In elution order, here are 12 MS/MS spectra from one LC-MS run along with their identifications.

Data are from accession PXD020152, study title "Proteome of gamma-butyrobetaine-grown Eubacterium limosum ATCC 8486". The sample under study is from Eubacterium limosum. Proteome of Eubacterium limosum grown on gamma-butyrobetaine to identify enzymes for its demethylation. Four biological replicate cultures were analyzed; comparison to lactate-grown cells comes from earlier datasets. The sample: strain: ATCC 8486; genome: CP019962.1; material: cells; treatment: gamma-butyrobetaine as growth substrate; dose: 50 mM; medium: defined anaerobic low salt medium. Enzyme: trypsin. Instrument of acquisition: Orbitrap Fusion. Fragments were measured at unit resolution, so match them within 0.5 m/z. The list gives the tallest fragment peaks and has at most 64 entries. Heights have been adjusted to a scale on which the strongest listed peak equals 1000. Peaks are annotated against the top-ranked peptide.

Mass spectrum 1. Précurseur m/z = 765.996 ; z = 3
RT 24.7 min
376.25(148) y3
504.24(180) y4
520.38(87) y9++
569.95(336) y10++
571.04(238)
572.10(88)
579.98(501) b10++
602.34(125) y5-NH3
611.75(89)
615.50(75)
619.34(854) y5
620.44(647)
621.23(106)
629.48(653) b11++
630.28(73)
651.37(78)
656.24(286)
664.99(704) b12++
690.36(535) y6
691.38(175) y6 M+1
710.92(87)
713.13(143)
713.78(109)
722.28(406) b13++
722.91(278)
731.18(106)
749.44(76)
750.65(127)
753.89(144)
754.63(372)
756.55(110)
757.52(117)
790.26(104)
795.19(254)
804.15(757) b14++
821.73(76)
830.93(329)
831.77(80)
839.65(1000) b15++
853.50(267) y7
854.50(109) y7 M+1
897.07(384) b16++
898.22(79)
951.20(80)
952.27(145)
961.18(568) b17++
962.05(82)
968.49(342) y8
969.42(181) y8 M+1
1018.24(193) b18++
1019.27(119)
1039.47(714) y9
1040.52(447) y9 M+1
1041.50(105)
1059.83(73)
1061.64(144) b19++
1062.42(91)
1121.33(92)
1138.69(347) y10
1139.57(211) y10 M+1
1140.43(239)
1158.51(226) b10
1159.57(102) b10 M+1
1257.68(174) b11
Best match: EREGDNDENVVADYADQNSR 0.99
Theoretical neutral mass: 2294.9636 Da
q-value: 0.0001
Protein: Amidophosphoribosyltransferase (B2M23_19160, A0AAC9W4N7)
Measured neutral mass: 2294.966 Da

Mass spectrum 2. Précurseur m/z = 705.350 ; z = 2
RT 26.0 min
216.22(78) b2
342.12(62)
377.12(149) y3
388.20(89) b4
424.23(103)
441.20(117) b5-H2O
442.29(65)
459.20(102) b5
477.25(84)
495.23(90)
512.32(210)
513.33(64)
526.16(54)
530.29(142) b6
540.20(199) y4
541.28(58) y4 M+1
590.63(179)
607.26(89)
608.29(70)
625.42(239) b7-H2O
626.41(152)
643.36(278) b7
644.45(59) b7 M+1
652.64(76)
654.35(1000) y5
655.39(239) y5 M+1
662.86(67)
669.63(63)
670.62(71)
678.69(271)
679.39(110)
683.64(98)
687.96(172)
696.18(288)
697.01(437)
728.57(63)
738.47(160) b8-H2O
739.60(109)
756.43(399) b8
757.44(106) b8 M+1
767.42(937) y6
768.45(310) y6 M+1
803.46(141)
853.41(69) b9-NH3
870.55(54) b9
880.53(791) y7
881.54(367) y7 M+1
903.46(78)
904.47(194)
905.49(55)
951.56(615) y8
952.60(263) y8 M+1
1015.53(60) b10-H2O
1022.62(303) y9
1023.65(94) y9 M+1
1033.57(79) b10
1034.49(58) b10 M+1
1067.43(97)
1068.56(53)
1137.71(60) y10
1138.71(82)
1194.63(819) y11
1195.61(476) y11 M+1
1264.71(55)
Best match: SQGDAALINYTEK 0.99
Theoretical neutral mass: 1408.6834 Da
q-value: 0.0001
Protein: Histidinol dehydrogenase (hisD, A0AAC9QSJ8)
Measured neutral mass: 1408.685 Da

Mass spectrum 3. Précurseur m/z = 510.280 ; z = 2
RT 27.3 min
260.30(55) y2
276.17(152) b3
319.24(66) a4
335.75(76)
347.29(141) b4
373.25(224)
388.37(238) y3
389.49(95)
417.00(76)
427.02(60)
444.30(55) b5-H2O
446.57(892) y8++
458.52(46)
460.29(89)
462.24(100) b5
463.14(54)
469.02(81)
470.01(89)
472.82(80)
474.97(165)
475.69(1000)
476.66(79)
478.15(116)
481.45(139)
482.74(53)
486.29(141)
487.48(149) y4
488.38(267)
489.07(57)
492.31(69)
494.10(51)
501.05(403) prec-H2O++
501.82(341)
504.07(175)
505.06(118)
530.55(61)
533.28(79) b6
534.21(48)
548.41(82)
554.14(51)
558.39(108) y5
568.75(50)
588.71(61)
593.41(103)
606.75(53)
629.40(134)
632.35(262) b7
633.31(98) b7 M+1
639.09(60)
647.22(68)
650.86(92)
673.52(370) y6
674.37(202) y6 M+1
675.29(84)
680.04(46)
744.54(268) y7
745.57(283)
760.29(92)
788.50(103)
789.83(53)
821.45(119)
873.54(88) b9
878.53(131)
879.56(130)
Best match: GAFADAVQLK 0.99
Theoretical neutral mass: 1018.5447 Da
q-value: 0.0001
Measured neutral mass: 1018.545 Da

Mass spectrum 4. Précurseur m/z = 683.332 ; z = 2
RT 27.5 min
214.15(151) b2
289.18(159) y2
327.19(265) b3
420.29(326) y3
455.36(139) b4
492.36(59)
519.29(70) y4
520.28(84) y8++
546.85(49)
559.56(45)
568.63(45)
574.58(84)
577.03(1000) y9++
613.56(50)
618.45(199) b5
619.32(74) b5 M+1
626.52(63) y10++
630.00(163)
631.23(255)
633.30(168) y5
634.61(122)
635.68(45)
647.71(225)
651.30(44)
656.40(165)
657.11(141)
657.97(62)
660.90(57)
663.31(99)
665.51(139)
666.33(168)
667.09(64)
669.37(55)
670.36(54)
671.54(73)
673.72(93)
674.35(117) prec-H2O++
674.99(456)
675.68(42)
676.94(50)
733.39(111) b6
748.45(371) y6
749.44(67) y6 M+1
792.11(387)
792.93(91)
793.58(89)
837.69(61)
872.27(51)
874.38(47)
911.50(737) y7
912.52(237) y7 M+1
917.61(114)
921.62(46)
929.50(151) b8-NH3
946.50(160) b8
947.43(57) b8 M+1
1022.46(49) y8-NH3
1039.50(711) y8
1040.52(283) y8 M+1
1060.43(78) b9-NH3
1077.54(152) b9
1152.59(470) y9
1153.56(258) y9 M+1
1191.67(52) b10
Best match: NVLQYDNVMNR 0.99
Theoretical neutral mass: 1364.6507 Da
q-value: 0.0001
Protein: Protein translocase subunit SecA (secA, A0ABT5UN56)
Measured neutral mass: 1364.649 Da

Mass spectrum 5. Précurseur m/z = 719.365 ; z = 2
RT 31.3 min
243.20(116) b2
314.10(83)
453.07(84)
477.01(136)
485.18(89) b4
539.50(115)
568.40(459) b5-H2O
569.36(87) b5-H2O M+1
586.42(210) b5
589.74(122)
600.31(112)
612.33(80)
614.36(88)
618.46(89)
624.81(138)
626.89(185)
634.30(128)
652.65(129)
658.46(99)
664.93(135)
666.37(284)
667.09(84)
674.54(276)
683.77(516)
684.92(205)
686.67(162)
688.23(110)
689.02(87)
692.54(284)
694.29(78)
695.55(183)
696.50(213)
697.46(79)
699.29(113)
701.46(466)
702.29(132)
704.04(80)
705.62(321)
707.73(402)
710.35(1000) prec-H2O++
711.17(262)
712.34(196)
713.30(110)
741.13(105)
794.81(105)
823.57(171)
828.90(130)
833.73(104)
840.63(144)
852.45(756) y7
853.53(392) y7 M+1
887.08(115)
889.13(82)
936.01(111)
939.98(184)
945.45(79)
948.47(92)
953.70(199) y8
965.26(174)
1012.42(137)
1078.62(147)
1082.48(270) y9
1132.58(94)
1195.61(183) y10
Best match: EIIETPAFENFK 0.90
Theoretical neutral mass: 1436.7187 Da
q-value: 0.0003
Measured neutral mass: 1436.715 Da

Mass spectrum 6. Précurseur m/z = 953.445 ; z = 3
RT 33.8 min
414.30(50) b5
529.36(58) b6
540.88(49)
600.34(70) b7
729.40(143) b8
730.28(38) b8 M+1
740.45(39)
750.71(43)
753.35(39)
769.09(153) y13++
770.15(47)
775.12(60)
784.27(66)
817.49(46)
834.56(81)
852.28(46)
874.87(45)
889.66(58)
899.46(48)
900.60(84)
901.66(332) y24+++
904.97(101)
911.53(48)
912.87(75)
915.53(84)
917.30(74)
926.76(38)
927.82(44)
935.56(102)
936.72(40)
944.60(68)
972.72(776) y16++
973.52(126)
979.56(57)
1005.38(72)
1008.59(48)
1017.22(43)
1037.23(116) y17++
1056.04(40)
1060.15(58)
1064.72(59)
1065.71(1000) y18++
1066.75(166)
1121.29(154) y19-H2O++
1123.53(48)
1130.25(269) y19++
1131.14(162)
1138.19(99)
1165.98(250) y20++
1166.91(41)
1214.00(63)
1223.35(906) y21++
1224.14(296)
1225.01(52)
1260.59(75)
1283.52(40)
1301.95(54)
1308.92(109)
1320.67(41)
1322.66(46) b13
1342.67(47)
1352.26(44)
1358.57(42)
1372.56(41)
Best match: GVSGIDAEGEPFYGPEEDKM(ox)LFDAIR 0.90
Theoretical neutral mass: 2857.3116 Da
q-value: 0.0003
Protein: Uncharacterized protein (B2M23_05600, A0AAC9W5D8)
Measured neutral mass: 2857.313 Da

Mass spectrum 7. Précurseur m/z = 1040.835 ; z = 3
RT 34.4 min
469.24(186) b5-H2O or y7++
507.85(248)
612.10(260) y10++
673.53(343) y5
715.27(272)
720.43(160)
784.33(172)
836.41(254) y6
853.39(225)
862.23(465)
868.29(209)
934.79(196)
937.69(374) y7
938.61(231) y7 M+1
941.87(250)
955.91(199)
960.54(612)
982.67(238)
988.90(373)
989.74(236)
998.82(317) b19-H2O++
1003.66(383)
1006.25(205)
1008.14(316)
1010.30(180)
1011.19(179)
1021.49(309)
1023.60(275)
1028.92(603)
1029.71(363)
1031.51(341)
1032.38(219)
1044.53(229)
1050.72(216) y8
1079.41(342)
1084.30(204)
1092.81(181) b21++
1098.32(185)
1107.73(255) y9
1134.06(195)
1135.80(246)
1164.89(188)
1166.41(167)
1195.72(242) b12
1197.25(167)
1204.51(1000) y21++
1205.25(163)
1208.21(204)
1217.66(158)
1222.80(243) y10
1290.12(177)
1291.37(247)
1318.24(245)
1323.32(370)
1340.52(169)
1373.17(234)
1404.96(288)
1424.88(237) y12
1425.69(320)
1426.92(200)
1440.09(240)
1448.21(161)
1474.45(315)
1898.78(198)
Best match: NEGGEVKPALAESWDISDDGLTYTFHLR 0.90
Theoretical neutral mass: 3119.4836 Da
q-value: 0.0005
Measured neutral mass: 3119.483 Da

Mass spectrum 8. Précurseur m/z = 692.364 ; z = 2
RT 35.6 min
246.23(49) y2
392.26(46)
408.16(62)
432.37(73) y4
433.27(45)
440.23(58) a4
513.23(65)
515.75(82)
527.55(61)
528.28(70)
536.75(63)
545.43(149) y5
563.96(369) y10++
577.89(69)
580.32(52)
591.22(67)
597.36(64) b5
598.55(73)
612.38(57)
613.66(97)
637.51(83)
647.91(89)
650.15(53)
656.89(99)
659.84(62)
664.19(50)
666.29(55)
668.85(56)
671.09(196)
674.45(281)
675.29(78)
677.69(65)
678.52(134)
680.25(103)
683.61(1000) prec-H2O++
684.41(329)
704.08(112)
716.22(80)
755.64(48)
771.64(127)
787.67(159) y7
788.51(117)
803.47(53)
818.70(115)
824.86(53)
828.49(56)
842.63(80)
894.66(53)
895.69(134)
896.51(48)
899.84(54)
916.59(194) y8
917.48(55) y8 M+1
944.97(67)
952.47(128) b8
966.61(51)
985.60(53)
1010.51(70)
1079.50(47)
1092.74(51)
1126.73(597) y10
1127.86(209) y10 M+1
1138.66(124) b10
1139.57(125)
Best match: C(cam)PPLEEILADVK 0.98
Theoretical neutral mass: 1382.7116 Da
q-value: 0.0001
Protein: Probable nitronate monooxygenase (B2M23_15220, A0AAC9W3Z6)
Measured neutral mass: 1382.713 Da

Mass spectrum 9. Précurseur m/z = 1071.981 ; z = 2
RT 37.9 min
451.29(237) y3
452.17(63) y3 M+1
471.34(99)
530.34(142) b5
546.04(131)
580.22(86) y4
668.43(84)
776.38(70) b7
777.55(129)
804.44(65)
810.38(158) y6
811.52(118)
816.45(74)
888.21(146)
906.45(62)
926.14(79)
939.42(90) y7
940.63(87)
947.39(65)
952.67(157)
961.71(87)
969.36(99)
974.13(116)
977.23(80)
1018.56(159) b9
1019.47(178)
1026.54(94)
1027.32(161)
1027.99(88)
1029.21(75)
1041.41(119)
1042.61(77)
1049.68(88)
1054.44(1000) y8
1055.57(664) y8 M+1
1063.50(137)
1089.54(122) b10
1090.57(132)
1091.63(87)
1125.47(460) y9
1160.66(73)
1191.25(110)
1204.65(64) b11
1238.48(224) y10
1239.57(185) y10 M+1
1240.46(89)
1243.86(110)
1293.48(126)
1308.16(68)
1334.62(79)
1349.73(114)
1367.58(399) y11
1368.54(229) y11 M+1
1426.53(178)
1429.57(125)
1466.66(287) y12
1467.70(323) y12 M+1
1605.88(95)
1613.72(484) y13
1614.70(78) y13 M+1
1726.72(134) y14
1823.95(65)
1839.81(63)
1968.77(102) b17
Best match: MGDILFVELADEDDEFER 0.99
Theoretical neutral mass: 2141.9463 Da
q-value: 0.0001
Measured neutral mass: 2141.947 Da

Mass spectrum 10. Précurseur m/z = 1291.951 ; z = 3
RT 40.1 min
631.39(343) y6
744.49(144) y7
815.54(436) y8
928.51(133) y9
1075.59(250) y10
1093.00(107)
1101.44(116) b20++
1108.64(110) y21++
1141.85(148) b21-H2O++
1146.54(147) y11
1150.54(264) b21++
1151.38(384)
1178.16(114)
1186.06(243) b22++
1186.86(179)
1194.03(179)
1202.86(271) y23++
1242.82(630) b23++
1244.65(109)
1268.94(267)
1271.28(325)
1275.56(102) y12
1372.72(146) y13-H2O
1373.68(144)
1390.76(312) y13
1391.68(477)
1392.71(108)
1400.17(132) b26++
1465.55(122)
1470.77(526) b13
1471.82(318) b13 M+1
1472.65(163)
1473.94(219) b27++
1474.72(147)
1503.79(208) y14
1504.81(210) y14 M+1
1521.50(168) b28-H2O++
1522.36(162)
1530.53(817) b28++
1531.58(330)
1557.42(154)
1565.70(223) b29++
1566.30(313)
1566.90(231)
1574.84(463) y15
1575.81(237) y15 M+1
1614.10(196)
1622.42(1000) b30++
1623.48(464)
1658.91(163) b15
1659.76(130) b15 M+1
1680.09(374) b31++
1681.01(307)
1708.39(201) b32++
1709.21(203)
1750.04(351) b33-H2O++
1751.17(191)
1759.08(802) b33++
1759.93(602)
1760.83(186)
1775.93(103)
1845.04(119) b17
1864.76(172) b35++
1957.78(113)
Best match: AVENVNYMAEHLVGMDALDQVALDEAM(ox)IAIDGTPNK 0.99
Theoretical neutral mass: 3872.8271 Da
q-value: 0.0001
Protein: Enolase (eno, A0ABT5UN85)
Measured neutral mass: 3872.831 Da

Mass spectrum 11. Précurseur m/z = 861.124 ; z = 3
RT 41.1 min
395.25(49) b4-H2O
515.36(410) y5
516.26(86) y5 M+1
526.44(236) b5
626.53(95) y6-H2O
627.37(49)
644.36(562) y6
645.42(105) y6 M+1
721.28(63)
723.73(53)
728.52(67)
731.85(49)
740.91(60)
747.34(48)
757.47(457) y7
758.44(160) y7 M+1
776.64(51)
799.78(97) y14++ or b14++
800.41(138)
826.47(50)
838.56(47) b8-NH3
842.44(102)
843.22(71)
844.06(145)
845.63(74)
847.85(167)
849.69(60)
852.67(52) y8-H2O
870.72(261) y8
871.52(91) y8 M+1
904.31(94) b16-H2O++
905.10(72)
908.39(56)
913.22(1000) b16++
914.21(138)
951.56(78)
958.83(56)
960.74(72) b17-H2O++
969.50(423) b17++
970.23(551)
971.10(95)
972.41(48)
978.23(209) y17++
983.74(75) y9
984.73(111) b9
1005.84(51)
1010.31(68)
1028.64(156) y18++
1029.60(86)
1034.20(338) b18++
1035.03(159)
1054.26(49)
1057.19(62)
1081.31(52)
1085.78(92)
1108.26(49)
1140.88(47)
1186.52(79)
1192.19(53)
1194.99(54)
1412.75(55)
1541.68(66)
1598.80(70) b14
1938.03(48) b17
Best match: GLELLTNNEEDLEQIILEPLSAK 0.90
Theoretical neutral mass: 2580.3534 Da
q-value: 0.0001
Measured neutral mass: 2580.350 Da

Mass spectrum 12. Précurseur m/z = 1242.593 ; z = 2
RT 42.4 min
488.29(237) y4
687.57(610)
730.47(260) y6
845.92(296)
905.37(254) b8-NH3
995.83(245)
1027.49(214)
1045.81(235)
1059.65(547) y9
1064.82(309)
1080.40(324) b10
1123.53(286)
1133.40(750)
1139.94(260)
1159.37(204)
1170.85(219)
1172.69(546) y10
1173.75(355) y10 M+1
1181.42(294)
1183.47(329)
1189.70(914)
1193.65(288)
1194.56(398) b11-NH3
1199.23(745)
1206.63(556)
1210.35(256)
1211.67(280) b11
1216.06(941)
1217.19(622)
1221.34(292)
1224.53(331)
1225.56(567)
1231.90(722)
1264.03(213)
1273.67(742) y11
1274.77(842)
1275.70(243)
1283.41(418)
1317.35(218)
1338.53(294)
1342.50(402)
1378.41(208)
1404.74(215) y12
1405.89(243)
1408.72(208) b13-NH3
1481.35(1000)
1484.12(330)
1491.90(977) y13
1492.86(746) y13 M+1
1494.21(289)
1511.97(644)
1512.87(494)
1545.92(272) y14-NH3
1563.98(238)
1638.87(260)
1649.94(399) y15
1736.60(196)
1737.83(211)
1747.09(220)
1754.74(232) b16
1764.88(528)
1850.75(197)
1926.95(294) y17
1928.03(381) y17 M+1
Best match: EDAEIYNSASMTLDDVIEVITR 0.90
Theoretical neutral mass: 2483.1737 Da
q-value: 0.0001
Protein: Precorrin-4 C(11)-methyltransferase (cobM, A0AAC9QUW2)
Measured neutral mass: 2483.171 Da